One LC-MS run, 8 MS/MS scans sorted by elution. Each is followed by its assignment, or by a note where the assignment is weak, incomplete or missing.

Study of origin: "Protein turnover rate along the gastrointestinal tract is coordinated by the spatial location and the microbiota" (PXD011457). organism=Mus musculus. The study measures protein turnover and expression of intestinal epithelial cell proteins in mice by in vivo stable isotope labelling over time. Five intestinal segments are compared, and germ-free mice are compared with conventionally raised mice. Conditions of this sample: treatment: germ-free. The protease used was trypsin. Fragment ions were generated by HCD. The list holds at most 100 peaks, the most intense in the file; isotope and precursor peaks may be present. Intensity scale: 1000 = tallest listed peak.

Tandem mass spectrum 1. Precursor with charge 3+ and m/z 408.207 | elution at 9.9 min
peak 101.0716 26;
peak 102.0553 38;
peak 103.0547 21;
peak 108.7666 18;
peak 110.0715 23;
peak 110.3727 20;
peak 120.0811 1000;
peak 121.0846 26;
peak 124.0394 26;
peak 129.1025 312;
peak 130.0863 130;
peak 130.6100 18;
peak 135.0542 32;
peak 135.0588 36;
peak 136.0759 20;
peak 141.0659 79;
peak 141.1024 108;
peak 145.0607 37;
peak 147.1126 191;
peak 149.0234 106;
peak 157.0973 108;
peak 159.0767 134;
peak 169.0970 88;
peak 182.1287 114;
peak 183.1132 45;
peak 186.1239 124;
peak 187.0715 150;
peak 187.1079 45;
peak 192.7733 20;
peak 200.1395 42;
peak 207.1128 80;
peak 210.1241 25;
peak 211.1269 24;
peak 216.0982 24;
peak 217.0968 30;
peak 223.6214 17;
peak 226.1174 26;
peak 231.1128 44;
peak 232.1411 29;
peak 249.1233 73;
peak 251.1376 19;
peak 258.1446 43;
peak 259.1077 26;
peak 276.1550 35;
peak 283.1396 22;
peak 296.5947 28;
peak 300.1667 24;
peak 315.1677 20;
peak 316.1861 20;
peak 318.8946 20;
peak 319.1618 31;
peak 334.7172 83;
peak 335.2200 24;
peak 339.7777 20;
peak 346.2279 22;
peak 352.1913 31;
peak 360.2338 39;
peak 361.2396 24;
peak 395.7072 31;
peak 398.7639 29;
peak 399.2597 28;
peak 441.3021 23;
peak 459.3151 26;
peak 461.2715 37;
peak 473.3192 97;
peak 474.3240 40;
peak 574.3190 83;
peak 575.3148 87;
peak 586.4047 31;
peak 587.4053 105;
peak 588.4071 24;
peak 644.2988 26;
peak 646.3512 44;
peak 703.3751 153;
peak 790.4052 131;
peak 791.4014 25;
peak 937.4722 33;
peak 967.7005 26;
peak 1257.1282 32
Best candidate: VGEFSGANK[Carbamidomethyl]EK
How sure: more likely than not, 75%
Neutral mass: 1221.599 Da
Identified fragments: 102.0553 imm. E | 120.0811 imm. F | 121.0846 imm. F isotope | 129.1025 a2+ | 130.0863 y1-NH3+ | 145.0607 internal-SG | 147.1126 y1+ | 157.0973 b2+ | 159.0767 internal-GE-CO | 187.0715 internal-GE | 216.0982 internal-SGA | 258.1446 a3+ | 276.1550 y2+ | 300.1667 internal-NK[Carbamidomethyl] | 315.1677 y5-NH3++ | 352.1913 y6++ | 395.7072 y7++ | 461.2715 y3+ | 575.3148 y4+ | 646.3512 y5+ | 703.3751 y6+ | 790.4052 y7+ | 791.4014 y7+ isotope | 937.4722 y8+

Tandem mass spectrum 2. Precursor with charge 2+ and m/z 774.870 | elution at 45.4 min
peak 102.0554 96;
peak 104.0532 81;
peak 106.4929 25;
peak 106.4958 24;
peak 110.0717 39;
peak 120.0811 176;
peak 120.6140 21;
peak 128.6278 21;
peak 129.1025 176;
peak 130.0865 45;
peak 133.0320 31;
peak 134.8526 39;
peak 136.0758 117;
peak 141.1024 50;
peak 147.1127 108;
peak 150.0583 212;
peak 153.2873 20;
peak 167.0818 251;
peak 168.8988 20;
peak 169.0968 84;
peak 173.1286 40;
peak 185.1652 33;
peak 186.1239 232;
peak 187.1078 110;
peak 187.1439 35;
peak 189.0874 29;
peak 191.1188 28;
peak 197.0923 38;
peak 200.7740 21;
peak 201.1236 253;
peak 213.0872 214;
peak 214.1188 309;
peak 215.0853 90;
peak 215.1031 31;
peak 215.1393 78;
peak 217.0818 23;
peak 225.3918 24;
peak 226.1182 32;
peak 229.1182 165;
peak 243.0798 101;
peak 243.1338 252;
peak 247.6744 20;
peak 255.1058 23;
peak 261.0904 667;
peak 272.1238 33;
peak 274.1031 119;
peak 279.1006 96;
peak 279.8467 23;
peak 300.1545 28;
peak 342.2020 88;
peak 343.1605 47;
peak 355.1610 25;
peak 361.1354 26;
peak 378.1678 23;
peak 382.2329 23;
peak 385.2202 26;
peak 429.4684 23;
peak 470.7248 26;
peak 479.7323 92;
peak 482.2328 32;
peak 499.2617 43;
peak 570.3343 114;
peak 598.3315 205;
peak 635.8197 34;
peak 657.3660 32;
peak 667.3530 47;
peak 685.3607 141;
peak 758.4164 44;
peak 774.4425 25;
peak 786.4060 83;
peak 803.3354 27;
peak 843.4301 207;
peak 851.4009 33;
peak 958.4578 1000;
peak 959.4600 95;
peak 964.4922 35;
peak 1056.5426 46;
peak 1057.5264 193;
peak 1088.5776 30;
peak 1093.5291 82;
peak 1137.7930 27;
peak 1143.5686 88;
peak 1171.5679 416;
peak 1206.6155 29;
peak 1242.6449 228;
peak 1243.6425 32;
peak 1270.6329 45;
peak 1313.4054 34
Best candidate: DLRNVSTGDVNVEM
How sure: almost certain, 99%
Matched intensity: 68%
Protein match: Keratin, type I cytoskeletal 10 (KRT10, P13645)
Protein positions: 293-306
Neutral mass: 1547.725 Da
Termini: one end was not made by the enzyme
Identified fragments: 102.0554 imm. E | 104.0532 imm. M | 150.0583 y1+ | 169.0968 internal-VS-H2O | 186.1239 internal-NV-CO | 187.1078 internal-VS | 189.0874 internal-ST | 201.1236 a2+ | 214.1188 internal-NV | 215.1031 internal-DV | 229.1182 b2+ | 261.0904 y2-H2O+ | 272.1238 internal-GDV | 274.1031 internal-TGD | 279.1006 y2+ | 343.1605 internal-NVE | 361.1354 internal-STGD | 378.1678 y3+ | 385.2202 b3+ | 470.7248 b9-H2O++ | 479.7323 b9++ | 482.2328 b4-NH3+ | 499.2617 b4+ | 570.3343 a5+ | 598.3315 b5+ | 635.8197 b12++ | 657.3660 a6+ | 667.3530 b6-H2O+ | 685.3607 b6+ | 758.4164 a7+ | 786.4060 b7+ | 843.4301 b8+ | 958.4578 b9+ | 959.4600 b9+ isotope | 1057.5264 b10+ | 1143.5686 a11+ | 1171.5679 b11+ | 1242.6449 a12+ | 1243.6425 a12+ isotope | 1270.6329 b12+

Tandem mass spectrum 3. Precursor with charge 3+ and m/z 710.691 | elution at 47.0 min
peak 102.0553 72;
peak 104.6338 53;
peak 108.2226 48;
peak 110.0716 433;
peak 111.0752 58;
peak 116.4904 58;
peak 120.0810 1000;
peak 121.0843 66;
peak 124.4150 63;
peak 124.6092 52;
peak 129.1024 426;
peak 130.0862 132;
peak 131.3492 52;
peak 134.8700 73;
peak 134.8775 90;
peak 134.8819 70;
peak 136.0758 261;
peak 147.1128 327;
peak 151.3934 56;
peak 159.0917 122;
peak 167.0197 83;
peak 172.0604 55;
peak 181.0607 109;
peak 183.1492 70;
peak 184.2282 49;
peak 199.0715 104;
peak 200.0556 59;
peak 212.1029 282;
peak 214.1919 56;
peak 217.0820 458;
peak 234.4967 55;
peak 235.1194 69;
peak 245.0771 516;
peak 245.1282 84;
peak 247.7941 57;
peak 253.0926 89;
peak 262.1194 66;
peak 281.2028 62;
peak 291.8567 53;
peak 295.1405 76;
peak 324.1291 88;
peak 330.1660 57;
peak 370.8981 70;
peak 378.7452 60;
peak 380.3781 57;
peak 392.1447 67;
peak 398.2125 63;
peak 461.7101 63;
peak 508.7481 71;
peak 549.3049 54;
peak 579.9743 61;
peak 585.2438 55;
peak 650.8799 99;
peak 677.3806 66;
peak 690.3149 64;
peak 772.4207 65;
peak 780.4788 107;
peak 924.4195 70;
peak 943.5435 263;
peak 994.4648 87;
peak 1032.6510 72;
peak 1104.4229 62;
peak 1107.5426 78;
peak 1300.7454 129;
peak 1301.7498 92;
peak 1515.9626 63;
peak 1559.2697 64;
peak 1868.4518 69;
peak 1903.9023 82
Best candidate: DEFNADHPFIYIIRHNK isolated at M+1
How sure: highly likely, 90%
Matched intensity: 62%
Protein match: Serpin B5 (Serpinb5, P70124)
Protein positions: 346-362
Neutral mass: 2129.051 Da (M+1 peak)
Identified fragments: 102.0553 imm. E | 110.0716 imm. H | 111.0752 imm. H isotope | 120.0810 imm. F | 121.0843 imm. F isotope | 129.1024 y1-H2O+ | 130.0862 y1-NH3+ | 136.0758 imm. Y | 147.1128 y1+ | 217.0820 a2+ | 235.1194 internal-HP | 245.0771 b2+ | 245.1282 internal-PF | 253.0926 internal-DH | 262.1194 internal-FN | 324.1291 internal-ADH | 392.1447 b3+ | 398.2125 y3+ | 579.9743 y14+++ | 585.2438 b10-NH3++ | 650.8799 y10++ | 780.4788 y6+ | 943.5435 y7+ | 1300.7454 y10+ | 1301.7498 y10+ isotope

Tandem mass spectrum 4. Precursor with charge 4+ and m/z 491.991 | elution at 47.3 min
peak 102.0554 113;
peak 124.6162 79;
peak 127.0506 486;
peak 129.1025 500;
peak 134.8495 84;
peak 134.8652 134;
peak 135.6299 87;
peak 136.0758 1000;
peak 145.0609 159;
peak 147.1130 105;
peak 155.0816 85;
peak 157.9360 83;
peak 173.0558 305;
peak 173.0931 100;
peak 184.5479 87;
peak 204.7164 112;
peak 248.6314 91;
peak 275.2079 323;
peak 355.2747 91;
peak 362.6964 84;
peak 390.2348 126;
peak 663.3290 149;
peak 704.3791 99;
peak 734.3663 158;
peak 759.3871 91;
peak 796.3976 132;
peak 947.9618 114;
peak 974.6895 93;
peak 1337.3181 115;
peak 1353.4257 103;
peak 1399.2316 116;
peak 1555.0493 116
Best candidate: GDYYRYLAEVATGDDKK isolated at M+1
How sure: highly likely, 90%
Matched intensity: 57%
Protein match: 14-3-3 protein sigma (Sfn, O70456)
Protein positions: 125-141
Neutral mass: 1963.935 Da (M+1 peak)
Identified fragments: 102.0554 imm. E | 129.1025 y1-H2O+ | 136.0758 imm. Y | 145.0609 a2+ | 147.1130 y1+ | 155.0816 internal-AT-H2O | 173.0558 b2+ | 173.0931 internal-AT | 275.2079 y2+ | 390.2348 y3+ | 663.3290 y6+ | 734.3663 y7+

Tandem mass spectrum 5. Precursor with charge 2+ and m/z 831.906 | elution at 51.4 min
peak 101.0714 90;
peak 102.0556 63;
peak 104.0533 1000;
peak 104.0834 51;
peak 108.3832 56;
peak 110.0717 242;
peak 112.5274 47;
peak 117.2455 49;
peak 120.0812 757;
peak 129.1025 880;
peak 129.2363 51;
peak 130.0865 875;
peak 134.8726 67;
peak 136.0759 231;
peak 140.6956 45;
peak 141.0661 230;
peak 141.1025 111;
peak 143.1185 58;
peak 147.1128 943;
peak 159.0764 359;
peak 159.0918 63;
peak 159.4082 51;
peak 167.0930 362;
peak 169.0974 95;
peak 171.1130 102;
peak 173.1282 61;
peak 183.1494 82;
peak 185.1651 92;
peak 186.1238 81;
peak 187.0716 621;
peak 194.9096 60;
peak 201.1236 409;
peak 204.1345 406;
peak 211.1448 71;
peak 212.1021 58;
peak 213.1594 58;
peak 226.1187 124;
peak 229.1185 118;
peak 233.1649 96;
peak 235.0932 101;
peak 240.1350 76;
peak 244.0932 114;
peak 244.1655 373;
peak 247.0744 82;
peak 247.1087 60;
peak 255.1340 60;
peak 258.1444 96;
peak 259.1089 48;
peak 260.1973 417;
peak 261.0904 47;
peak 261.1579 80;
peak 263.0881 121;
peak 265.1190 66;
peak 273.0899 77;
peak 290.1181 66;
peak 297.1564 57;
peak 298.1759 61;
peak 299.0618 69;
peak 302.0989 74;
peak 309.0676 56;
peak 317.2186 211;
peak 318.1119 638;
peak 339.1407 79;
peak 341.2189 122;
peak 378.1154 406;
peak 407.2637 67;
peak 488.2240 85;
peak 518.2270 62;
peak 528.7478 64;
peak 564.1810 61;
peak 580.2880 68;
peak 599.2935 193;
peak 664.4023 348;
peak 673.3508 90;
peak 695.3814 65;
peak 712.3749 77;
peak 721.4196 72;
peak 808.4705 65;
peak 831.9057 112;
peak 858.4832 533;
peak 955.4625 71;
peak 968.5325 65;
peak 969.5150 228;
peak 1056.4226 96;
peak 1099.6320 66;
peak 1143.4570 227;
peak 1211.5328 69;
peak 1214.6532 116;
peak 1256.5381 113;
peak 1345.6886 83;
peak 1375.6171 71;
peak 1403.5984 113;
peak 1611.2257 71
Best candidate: GEMMDLQH[Carbamidomethyl]GSLFLK
How sure: more likely than not, 75%
Neutral mass: 1661.797 Da
Identified fragments: 101.0714 imm. Q | 102.0556 imm. E | 104.0533 imm. M | 110.0717 imm. H | 120.0812 imm. F | 129.1025 y1-H2O+ | 130.0865 y1-NH3+ | 147.1128 y1+ | 159.0764 a2+ | 173.1282 internal-SL-CO | 187.0716 b2+ | 201.1236 internal-SL | 229.1185 internal-DL | 233.1649 internal-LF-CO | 235.0932 internal-MM-CO | 240.1350 internal-GSL-H2O | 247.0744 internal-MD | 258.1444 internal-GSL | 260.1973 y2+ | 261.0904 internal-EM | 261.1579 internal-LF | 263.0881 internal-MM | 290.1181 a3+ | 318.1119 b3+ | 339.1407 internal-H[Carbamidomethyl]GS | 378.1154 internal-MMD | 407.2637 y3+ | 564.1810 b5+ | 664.4023 y6+ | 673.3508 y11++ | 831.9057 parent++ | 858.4832 y7+ | 968.5325 y8-H2O+ | 969.5150 y8-NH3+ | 1056.4226 b9+ | 1099.6320 y9+ | 1143.4570 b10+ | 1214.6532 y10+ | 1256.5381 b11+ | 1345.6886 y11+ | 1375.6171 a12+ | 1403.5984 b12+

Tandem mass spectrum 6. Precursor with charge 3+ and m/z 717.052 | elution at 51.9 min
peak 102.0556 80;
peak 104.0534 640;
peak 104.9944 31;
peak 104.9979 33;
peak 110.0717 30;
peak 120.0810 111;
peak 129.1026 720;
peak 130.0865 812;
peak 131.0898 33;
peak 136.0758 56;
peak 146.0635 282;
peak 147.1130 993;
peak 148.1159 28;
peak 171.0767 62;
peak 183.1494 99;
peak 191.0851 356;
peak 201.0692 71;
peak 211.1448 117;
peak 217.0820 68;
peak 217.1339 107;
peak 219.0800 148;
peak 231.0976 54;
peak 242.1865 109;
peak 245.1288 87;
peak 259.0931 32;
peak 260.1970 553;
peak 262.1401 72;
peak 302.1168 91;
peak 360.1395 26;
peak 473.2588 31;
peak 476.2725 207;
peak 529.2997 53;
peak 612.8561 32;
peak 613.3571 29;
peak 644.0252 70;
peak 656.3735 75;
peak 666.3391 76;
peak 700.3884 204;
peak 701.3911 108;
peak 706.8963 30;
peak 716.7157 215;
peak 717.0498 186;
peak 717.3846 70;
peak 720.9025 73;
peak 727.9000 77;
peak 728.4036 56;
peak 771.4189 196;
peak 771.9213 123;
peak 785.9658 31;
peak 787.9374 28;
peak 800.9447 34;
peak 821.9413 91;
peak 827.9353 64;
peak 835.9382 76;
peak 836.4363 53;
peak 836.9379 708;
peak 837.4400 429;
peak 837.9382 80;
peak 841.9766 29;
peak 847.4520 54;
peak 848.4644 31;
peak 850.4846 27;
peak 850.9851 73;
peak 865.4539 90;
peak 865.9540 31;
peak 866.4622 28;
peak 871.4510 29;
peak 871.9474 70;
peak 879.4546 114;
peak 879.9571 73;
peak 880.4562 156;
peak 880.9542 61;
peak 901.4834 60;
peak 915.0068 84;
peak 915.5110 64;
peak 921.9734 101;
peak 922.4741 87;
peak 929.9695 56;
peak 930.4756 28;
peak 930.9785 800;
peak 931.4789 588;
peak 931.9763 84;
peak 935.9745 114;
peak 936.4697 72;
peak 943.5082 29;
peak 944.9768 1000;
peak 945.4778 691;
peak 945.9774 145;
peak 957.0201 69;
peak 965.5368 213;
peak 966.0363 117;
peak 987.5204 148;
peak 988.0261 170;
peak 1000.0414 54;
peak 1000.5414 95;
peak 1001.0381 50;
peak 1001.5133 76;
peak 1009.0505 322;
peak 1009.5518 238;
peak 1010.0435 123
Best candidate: MSTEEIVQRTRLLDSEIK isolated at M+1
How sure: almost certain, 99%
Matched intensity: 68%
Protein match: 26S proteasome regulatory subunit 6A (Psmc3, O88685)
Protein positions: 39-56
Neutral mass: 2148.134 Da (M+1 peak)
Identified fragments: 102.0556 imm. E | 104.0534 imm. M | 129.1026 y1-H2O+ | 130.0865 y1-NH3+ | 131.0898 y1-NH3+ isotope | 147.1130 y1+ | 148.1159 y1+ isotope | 191.0851 a2+ | 201.0692 b2-H2O+ | 217.0820 internal-SE | 219.0800 b2+ | 231.0976 internal-TE | 242.1865 y2-H2O+ | 259.0931 internal-EE | 260.1970 y2+ | 302.1168 b3-H2O+ | 360.1395 internal-TEE | 476.2725 y4+ | 529.2997 y9-NH3++ | 644.0252 y16+++ | 666.3391 b11++ | 716.7157 parent+++ | 717.0498 parent+++ isotope | 717.3846 parent+++ 2nd isotope | 785.9658 y13++ | 827.9353 b14-H2O++ | 836.9379 b14++ | 837.4400 b14++ isotope | 837.9382 b14++ 2nd isotope | 841.9766 y14-NH3++ | 850.4846 y14++ | 850.9851 y14++ isotope | 871.4510 b15-H2O++ | 871.9474 b15-NH3++ | 880.4562 b15++ | 880.9542 b15++ isotope | 915.0068 y15++ | 915.5110 y15++ isotope | 935.9745 b16-H2O++ | 936.4697 b16-H2O++ isotope | 944.9768 b16++ | 945.4778 b16++ isotope | 945.9774 b16++ 2nd isotope | 957.0201 y16-NH3++ | 965.5368 y16++ | 966.0363 y16++ isotope | 1000.0414 y17-H2O++ | 1000.5414 y17-NH3++ | 1001.0381 y17-NH3++ isotope | 1001.5133 b17++ | 1009.0505 y17++ | 1009.5518 y17++ isotope

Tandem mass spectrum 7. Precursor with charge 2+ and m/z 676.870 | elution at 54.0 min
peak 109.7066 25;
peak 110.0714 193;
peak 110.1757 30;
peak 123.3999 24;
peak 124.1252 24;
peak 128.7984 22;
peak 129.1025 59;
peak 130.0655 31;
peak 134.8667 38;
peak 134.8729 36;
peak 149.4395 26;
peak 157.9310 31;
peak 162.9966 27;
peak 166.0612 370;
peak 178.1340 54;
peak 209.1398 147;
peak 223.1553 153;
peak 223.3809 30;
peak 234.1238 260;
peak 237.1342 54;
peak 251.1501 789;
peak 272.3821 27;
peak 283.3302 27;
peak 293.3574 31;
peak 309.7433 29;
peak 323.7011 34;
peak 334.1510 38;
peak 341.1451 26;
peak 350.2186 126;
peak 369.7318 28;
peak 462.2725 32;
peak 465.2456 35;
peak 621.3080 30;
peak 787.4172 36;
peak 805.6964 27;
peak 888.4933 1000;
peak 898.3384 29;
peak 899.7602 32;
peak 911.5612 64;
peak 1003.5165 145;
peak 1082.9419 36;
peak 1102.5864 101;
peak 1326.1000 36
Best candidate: LHVDPENFRLL
How sure: more likely than not, 65%
Neutral mass: 1351.725 Da
Identified fragments: 110.0714 imm. H | 209.1398 internal-HV-CO | 223.1553 a2+ | 237.1342 internal-HV | 251.1501 b2+ | 341.1451 internal-PEN | 350.2186 b3+ | 465.2456 b4+ | 888.4933 y7+ | 1003.5165 y8+ | 1102.5864 y9+

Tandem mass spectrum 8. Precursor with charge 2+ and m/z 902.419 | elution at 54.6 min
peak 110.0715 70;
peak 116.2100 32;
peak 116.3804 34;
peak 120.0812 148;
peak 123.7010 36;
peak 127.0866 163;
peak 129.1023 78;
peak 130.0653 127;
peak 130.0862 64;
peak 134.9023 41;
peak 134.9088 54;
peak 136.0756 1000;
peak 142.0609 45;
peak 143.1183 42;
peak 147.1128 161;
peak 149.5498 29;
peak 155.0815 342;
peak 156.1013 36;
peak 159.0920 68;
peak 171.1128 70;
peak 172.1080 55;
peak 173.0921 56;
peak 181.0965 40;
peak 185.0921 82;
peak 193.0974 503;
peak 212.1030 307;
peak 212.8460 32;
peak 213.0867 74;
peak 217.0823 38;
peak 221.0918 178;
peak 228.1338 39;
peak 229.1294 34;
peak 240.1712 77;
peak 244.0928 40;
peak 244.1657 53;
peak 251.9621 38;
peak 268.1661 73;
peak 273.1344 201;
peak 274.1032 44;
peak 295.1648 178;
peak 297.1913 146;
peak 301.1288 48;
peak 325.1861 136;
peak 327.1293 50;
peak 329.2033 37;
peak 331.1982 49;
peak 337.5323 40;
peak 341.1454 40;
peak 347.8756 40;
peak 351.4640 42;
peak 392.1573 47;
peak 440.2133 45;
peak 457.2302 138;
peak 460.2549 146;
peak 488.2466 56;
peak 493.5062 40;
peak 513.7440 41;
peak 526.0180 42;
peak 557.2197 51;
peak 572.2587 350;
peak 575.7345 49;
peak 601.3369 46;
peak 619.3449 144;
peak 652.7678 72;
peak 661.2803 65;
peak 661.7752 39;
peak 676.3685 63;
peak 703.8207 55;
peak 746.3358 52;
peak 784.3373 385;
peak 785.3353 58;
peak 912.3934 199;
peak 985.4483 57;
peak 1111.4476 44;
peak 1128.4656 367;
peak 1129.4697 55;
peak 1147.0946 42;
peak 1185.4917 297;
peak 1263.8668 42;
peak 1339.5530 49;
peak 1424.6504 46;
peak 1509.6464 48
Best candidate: NWRDPDQTDGPGLGYL
How sure: almost certain, 99%
Matched intensity: 70%
Protein match: Gelsolin (Gsn, P13020)
Protein positions: 393-408
Neutral mass: 1802.823 Da
Termini: one end was not made by the enzyme
Identified fragments: 127.0866 internal-GP-CO | 136.0756 imm. Y | 143.1183 internal-GL-CO | 155.0815 internal-GP | 159.0920 imm. W | 171.1128 internal-GL | 185.0921 internal-DP-CO | 193.0974 internal-GY-CO | 212.1030 internal-GPG | 213.0867 internal-DP | 217.0823 internal-TD | 221.0918 internal-GY | 228.1338 internal-GLG | 244.0928 internal-DQ | 268.1661 internal-PGL | 273.1344 a2+ | 274.1032 internal-TDG | 295.1648 y2+ | 301.1288 b2+ | 325.1861 internal-GPGL | 327.1293 internal-DGPG | 341.1454 internal-PDQ | 457.2302 b3+ | 488.2466 internal-PGLGY | 557.2197 internal-PDQTD | 572.2587 b4+ | 619.3449 y6+ | 661.2803 b12-H2O++ | 676.3685 y7+ | 746.3358 b14-H2O++ | 784.3373 b6+ | 785.3353 b6+ isotope | 912.3934 b7+ | 1111.4476 b9-NH3+ | 1128.4656 b9+ | 1129.4697 b9+ isotope | 1185.4917 b10+ | 1339.5530 b12+